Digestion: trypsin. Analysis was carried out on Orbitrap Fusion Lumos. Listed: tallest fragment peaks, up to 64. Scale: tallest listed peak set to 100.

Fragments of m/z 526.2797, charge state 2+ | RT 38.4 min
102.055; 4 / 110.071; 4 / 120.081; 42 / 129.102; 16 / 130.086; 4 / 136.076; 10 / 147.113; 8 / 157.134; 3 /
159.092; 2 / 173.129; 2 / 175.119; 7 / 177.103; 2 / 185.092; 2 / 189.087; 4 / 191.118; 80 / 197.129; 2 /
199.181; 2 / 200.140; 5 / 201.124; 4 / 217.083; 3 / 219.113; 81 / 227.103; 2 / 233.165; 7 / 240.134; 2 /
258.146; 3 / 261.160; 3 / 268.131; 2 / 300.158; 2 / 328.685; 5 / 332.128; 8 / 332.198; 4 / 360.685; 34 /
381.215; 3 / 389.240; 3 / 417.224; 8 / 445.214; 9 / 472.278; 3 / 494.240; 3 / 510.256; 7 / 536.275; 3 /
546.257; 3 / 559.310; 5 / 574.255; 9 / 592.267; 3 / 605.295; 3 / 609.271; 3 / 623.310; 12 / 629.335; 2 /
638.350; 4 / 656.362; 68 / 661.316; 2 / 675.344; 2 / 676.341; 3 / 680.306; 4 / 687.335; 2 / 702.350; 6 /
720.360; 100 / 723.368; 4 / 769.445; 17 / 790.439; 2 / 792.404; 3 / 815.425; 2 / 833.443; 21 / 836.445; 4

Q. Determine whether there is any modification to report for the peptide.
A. Modified: yes (oxidation on M6).

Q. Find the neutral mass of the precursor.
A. 1050.545 Da, calculated as (m/z − 1.00728) × 2.

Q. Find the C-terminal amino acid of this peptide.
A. The residue is lysine (K).

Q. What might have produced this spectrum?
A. AFLPSM(+15.99)IEK
Match confidence: 0.99

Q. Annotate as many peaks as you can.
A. 720.360 y6; 219.113 b2; 191.118 a2; 656.362 y6-CH4SO; 120.081 imm F; 360.685 y6 2+; 833.443 y7; 769.445 y7-CH4SO; 129.102 y1-H2O; 623.310 y5; 574.255 internal PSM(+15.99)IE; 445.214 internal LPSM(+15.99); 332.128 internal PSM(+15.99); 417.224 y7 2+; 147.113 y1; 233.165 internal FL-CO; 702.350 y6-H2O; 559.310 y5-CH4SO; 328.685 y6-CH4SO 2+; 332.198 b3; 130.086 y1-NH3; 102.055 imm E; 536.275 y4; 261.160 internal FL; 389.240 y3; 472.278 y4-CH4SO; 605.295 y5-H2O; 258.146 y2-H2O; 185.092 internal PS

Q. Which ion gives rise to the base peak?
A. The signal at m/z 720.360 corresponds to y6, namely the last 6 residues (PSMIEK), charge 1+.

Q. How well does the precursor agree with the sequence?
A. The calculated m/z equals 526.2783; accordingly, the error equals +2.7 ppm.

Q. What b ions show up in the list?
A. b2 and b3.